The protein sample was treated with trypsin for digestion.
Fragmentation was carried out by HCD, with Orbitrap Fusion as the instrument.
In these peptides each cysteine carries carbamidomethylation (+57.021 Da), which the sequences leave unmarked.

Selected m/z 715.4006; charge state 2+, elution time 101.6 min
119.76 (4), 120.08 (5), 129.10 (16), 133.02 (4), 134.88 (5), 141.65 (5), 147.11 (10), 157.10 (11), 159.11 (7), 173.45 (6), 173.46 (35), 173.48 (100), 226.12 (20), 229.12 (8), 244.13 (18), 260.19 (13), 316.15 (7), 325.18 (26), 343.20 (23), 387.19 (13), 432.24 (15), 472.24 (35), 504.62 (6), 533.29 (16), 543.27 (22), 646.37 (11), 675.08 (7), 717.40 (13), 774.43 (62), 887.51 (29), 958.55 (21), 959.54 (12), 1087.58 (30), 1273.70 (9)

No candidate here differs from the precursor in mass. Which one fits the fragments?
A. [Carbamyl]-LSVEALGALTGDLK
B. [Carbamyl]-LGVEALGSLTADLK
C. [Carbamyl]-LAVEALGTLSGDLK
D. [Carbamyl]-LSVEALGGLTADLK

Answer: A

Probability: 0.90
Fragment annotation: a(1) (129.10); y(1) (147.11); b(1) (157.10); b(2)-H2O (226.12); internal VE (229.12); b(2) (244.13); y(2) (260.19); internal SVE (316.15); b(3)-H2O (325.18); b(3) (343.20); y(4) (432.24); b(4) (472.24); y(5) (533.29); b(5) (543.27); y(6) (646.37); y(7) (717.40); y(8) (774.43); y(9) (887.51); y(10) (958.55); y(11) (1087.58); y(13) (1273.70)